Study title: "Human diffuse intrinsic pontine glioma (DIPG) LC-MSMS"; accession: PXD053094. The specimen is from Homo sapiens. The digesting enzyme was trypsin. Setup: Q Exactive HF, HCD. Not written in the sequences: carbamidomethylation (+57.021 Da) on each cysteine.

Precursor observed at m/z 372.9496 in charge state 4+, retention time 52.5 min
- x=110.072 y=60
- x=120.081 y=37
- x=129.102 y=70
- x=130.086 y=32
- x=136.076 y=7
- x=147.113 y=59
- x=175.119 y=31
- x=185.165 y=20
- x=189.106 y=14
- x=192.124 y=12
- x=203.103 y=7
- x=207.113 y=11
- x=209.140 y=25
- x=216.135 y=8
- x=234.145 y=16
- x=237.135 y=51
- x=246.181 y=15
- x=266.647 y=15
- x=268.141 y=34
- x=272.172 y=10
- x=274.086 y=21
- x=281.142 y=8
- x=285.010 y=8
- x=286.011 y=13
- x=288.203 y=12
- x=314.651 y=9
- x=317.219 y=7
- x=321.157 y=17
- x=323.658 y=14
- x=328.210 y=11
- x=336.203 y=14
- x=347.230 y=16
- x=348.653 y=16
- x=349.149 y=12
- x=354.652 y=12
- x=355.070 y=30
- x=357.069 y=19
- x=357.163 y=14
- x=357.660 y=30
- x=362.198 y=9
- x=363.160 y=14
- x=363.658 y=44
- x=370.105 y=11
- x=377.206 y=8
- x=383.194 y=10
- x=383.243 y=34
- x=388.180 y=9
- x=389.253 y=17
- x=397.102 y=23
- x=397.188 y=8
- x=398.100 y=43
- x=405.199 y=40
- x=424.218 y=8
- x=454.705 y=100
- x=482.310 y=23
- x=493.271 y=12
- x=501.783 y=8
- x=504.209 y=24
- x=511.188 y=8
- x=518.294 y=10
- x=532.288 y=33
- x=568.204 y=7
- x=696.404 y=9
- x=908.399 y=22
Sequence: [-18.0106]-ERHPGSFDVVHVK (toss-up)
Peak assignments:
- x=110.072 y=60 = H immonium
- x=120.081 y=37 = F immonium
- x=129.102 y=70 = y1-H2O
- x=130.086 y=32 = y1-NH3
- x=136.076 y=7 = none
- x=147.113 y=59 = y1
- x=175.119 y=31 = none
- x=185.165 y=20 = none
- x=189.106 y=14 = none
- x=192.124 y=12 = y3++
- x=203.103 y=7 = b3++
- x=207.113 y=11 = none
- x=209.140 y=25 = internal VH-CO
- x=216.135 y=8 = none
- x=234.145 y=16 = none
- x=237.135 y=51 = internal VH
- x=246.181 y=15 = y2
- x=266.647 y=15 = none
- x=268.141 y=34 = b2
- x=272.172 y=10 = none
- x=274.086 y=21 = none
- x=281.142 y=8 = none
- x=285.010 y=8 = none
- x=286.011 y=13 = none
- x=288.203 y=12 = none
- x=314.651 y=9 = b6-H2O++
- x=317.219 y=7 = none
- x=321.157 y=17 = none
- x=323.658 y=14 = b6++
- x=328.210 y=11 = none
- x=336.203 y=14 = internal VVH
- x=347.230 y=16 = none
- x=348.653 y=16 = none
- x=349.149 y=12 = none
- x=354.652 y=12 = none
- x=355.070 y=30 = none
- x=357.069 y=19 = none
- x=357.163 y=14 = none
- x=357.660 y=30 = none
- x=362.198 y=9 = y10+++
- x=363.160 y=14 = none
- x=363.658 y=44 = none
- x=370.105 y=11 = none
- x=377.206 y=8 = a3
- x=383.194 y=10 = none
- x=383.243 y=34 = y3
- x=388.180 y=9 = none
- x=389.253 y=17 = none
- x=397.102 y=23 = none
- x=397.188 y=8 = b7++
- x=398.100 y=43 = none
- x=405.199 y=40 = b3
- x=424.218 y=8 = none
- x=454.705 y=100 = b8++
- x=482.310 y=23 = y4
- x=493.271 y=12 = none
- x=501.783 y=8 = none
- x=504.209 y=24 = internal PGSFD
- x=511.188 y=8 = none
- x=518.294 y=10 = none
- x=532.288 y=33 = none
- x=568.204 y=7 = none
- x=696.404 y=9 = y6
- x=908.399 y=22 = b8